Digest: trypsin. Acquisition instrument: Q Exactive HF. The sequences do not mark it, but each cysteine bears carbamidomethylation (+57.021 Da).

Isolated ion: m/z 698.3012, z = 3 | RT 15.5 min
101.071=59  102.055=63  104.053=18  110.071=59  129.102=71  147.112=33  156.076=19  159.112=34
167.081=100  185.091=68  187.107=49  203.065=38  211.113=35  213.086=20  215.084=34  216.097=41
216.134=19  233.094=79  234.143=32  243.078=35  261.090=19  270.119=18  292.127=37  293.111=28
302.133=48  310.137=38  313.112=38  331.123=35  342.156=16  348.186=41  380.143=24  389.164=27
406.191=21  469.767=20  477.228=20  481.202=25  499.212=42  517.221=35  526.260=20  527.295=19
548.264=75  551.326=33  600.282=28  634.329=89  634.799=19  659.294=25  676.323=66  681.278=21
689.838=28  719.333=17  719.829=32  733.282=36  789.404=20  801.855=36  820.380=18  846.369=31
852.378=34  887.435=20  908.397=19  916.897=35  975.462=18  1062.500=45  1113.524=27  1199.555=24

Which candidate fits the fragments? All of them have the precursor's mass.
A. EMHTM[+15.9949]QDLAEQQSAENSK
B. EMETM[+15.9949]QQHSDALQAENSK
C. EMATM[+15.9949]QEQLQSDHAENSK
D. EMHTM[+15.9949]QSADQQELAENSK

Option: B; peptide: EMETM[+15.9949]QQHSDALQAENSK. Per candidate, the matched b and y ions number 7 for A, 15 for B, 7 for C and 7 for D.

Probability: 0.99
Peak annotations: 147.11 y1; 234.14 y2; 348.19 y3; 477.23 y4; 548.26 y5; 676.32 y6; 789.40 y7; 975.46 y9; 1062.50 y10; 1199.56 y11; 600.28 y11²⁺; 801.86 y14²⁺; 852.38 y15²⁺; 916.90 y16²⁺; 261.09 b2; 129.10 y1-H2O; 216.13 y2-H2O; 659.29 y6-NH3; 719.33 y13-H2O²⁺; 719.83 y13-NH3²⁺; 820.38 y15-CH4SO²⁺; 908.40 y16-NH3²⁺; 243.08 b2-H2O; 102.06 a1; 233.09 a2; 313.11 internal ENS-H2O; 331.12 internal ENS; 101.07 immonium Q; 104.05 immonium M; 110.07 immonium H